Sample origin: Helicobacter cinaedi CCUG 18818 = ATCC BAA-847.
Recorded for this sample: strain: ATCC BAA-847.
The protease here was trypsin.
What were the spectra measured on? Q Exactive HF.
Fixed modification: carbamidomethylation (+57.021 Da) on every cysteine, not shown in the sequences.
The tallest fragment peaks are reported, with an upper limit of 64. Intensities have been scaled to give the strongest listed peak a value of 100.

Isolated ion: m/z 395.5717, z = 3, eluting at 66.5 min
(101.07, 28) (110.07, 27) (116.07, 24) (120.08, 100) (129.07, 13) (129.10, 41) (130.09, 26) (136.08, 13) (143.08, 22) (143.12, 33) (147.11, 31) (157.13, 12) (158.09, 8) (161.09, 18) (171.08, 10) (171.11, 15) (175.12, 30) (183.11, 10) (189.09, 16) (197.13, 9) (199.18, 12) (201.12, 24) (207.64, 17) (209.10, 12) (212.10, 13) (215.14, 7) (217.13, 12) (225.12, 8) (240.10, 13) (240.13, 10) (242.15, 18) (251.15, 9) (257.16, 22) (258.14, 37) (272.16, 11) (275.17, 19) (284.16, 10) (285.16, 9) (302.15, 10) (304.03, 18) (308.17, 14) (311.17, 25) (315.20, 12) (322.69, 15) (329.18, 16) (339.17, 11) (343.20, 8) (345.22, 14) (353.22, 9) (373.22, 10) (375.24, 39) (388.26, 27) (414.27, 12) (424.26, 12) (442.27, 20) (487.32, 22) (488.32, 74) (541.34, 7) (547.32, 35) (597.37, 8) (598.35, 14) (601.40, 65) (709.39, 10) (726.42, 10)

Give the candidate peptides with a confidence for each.
VATGIQQVLQK [confident, 99%]

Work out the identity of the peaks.
147.11 [y_1], 275.17 [y_2], 388.26 [y_3], 487.32 [y_4], 171.11 [b_2], 272.16 [b_3], 329.18 [b_4], 129.10 [y_1-18], 130.09 [y_1-17], 257.16 [y_2-18], 258.14 [y_2-17], 598.35 [y_5-17], 726.42 [y_6-17], 311.17 [b_4-18], 424.26 [b_5-18], 143.12 [a_2], 343.20 [internal-ATGI], 101.07 [Imm-Q]

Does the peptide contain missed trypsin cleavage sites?
None.

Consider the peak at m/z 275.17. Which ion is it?
m/z 275.17 represents y_2, namely the last 2 residues (QK), charge 1+.